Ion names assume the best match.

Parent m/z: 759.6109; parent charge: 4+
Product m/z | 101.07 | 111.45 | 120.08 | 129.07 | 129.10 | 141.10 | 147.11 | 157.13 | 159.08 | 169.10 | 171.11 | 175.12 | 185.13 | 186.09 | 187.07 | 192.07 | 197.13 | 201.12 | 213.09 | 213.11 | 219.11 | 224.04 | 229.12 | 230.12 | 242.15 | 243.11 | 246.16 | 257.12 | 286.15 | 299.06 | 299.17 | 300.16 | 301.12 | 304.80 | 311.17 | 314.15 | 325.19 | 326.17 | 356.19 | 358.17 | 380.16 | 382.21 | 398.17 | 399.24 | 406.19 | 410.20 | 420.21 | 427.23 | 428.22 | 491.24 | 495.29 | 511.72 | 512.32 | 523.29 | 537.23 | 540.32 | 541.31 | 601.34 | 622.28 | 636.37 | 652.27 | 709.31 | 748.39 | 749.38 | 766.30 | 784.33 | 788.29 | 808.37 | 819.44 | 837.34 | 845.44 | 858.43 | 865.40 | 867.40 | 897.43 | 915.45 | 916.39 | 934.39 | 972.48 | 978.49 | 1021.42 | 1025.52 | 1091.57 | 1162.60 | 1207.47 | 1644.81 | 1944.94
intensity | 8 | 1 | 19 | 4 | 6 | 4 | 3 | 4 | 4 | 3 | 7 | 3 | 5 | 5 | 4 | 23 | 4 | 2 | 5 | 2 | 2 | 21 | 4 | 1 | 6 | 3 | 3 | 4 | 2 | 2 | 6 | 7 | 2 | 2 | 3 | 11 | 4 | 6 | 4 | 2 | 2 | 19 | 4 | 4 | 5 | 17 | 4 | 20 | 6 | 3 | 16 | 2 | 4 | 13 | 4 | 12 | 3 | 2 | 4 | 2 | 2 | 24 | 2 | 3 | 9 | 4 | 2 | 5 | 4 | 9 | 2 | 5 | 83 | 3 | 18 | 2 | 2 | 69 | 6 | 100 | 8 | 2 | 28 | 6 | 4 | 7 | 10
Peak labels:
y1: 147.11
y4: 406.19
y5: 537.23
y6: 652.27
y7: 766.30
y8: 837.34
y9: 934.39
y10: 1021.42
b2: 129.07
b3: 257.12
b4: 358.17
b8: 784.33
b9: 897.43
b10: 1025.52
b14++: 749.38
b15: 1644.81
b16++: 858.43
b18++: 972.48
y1-H2O: 129.10
y9-H2O: 916.39
a2: 101.07
internal-ALD: 300.16
internal-PDL: 326.17
internal-PAND: 398.17
imm(F): 120.08
Possible peptides:
  GAQTASHMIKPDLFFALDASPANDMSGDK (99%)
Calculated monoisotopic mass: 3034.4165 Da; Precursor mass error: -0.6 ppm; Bond coverage: 18 of 28; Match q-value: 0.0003; Organism: Bacillus subtilis; Neutral mass: 3034.414 Da; Residues whose order the peaks leave open: G1-A2, A5-M8, P11-F14, L17-D18, S26-D28

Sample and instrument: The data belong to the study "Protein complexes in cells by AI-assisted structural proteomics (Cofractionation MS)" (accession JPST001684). The sample comes from Bacillus subtilis subsp. subtilis str. 168. Proteins were cut into peptides with trypsin. Instrument of acquisition: Q Exactive.